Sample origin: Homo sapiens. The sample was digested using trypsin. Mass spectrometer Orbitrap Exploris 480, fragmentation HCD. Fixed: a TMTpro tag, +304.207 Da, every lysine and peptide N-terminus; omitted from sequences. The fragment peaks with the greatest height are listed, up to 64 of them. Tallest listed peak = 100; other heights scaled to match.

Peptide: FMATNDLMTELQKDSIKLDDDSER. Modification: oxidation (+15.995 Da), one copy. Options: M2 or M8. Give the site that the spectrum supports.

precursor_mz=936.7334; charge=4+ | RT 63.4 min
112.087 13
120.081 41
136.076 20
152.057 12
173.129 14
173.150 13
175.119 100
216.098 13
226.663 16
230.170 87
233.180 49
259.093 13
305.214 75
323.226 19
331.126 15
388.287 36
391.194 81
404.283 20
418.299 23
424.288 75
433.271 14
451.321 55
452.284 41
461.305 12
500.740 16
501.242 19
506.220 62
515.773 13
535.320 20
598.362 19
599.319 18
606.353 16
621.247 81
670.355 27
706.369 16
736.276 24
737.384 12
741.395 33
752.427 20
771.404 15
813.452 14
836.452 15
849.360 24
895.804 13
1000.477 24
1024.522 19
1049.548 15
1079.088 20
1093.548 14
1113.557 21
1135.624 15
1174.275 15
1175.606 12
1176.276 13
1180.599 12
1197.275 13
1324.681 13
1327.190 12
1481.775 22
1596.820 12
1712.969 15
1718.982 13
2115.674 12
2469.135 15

The site is M2, and the peptide is written FM[Oxidation]ATNDLMTELQKDSIKLDDDSER. A modification at M2 accounts for b3 at 670.355, b6 at 1000.477 and b7 at 1113.557, whereas one at M8 does not.

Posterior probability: 99%
Annotated peaks: imm. R-NH3 112.087; imm. F 120.081; y1 175.119; internal TN 216.098; cleaved tag 305.214; internal TND 331.126; y3 391.194; a1 424.288; b1 452.284; y4 506.220; b2-CH4SO 535.320; b2 599.319; b3-CH4SO 606.353; y5 621.247; b3 670.355; y6 736.276; y10++ 741.395; b4 771.404; y7 849.360; b6 1000.477; y13++ 1079.088; b7 1113.557; y14++ 1135.624; b15++ 1175.606; b8-CH4SO 1180.599; y10 1481.775